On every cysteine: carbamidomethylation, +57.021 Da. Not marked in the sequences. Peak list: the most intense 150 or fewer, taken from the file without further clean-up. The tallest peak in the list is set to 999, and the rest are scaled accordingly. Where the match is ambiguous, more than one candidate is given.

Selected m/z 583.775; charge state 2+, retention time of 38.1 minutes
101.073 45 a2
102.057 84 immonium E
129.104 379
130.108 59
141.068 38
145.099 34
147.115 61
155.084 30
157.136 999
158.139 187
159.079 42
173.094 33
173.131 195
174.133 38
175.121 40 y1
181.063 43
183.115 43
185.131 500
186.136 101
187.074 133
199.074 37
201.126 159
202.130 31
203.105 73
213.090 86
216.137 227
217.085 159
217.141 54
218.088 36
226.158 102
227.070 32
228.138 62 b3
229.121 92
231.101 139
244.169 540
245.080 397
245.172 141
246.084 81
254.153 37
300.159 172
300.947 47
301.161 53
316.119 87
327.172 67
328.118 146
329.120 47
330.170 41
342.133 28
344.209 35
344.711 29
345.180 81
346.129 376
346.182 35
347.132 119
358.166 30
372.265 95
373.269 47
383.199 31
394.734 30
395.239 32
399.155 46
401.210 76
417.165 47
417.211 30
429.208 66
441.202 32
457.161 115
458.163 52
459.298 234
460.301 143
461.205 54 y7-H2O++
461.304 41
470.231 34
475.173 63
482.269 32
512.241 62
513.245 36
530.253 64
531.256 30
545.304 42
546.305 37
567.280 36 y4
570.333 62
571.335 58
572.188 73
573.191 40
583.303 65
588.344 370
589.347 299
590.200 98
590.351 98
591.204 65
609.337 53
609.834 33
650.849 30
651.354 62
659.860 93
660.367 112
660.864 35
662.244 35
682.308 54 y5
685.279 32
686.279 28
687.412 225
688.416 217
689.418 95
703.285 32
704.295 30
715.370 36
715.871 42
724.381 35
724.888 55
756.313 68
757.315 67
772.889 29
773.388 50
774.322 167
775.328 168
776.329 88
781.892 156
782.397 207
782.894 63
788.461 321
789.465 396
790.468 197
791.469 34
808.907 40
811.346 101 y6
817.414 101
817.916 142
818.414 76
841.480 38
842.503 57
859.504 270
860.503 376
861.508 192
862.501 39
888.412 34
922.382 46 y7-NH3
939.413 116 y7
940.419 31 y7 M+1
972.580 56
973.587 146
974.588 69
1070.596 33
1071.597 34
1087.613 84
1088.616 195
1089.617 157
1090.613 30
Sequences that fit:
#1 GAVQEDNFMR (fairly confident, 90%)
Mods: none
Theoretical neutral mass: 1165.5186 Da
Cleavages seen: 5 of 9
Protein match: DNA polymerase III PolC-type (polC, A0AAW9JNV0)
Position in protein: 306-315
Residues the ladder does not order: G1-V3, N7-M9
Apparently also in the isolation window: LADETEDLATVESKPK (3+), giving y1 147.115, b2 185.131, y2 244.169, b3 300.159, y3 372.265, y4 459.298, b5 530.253, y5 588.344, y6 687.412, b7 774.322, y7 788.461, y8 859.504, y10 1087.613

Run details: Conditions of this sample: material: bacterial cells; medium: meat simulation medium; time: exponential growth phase. The digest was prepared with trypsin. Precursors were fragmented using HCD; instrument: Q Exactive HF-X.